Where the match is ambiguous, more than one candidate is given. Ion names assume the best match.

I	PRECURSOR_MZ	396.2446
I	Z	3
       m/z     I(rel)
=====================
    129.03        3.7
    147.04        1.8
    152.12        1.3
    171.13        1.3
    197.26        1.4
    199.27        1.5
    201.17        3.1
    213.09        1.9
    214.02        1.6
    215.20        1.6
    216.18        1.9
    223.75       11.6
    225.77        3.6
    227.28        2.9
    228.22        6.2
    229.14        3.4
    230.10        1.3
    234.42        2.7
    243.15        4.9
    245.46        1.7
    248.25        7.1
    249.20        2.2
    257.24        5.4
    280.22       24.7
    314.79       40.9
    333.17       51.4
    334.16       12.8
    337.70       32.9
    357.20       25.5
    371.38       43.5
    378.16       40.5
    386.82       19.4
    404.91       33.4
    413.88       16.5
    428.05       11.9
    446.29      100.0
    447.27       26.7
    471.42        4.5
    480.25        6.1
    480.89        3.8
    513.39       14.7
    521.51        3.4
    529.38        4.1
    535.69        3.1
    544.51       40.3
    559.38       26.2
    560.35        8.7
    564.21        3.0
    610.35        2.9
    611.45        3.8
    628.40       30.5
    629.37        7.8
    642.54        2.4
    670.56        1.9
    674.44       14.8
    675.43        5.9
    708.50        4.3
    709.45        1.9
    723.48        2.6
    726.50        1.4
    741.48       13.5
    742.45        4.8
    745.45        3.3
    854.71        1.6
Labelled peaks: y2 +WK at 333.17, y3 +I at 446.29, y3(2+) at 223.75, y4 +L at 559.38, y4(2+) at 280.22, y5 +D at 674.44, y5(2+) at 337.70, y6 +A at 745.45, y8(2+) +LT at 480.25, y9(2+) +K at 544.51, b2 +VK at 228.22, b5 +LTA at 513.39, b5(2+) at 257.24, b6 +D at 628.40, b6(2+) at 314.79, b7 +L at 741.48, b7(2+) at 371.38, b8(2+) +I at 428.05, b6-18 at 610.35, b7-18 at 723.48, y3 13C at 447.27, y4 13C at 560.35, b6 13C at 629.37, y5 13C at 675.43, b7 13C at 742.45
ID: VKLTADLIWK
Estimated confidence: confident, 99%
Modifications: none; Chemical formula: C57H95N13O14; Calculated mass: 1185.7121 Da; Share of listed intensity explained: 69%; Cleavages seen: 7 of 9; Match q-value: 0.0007; Measured neutral mass: 1185.712 Da

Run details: Sample source (organism): Arabidopsis thaliana. Protein digestion was performed with trypsin. Data acquired on LTQ Orbitrap Velos. Fragment tolerance: 0.5 m/z.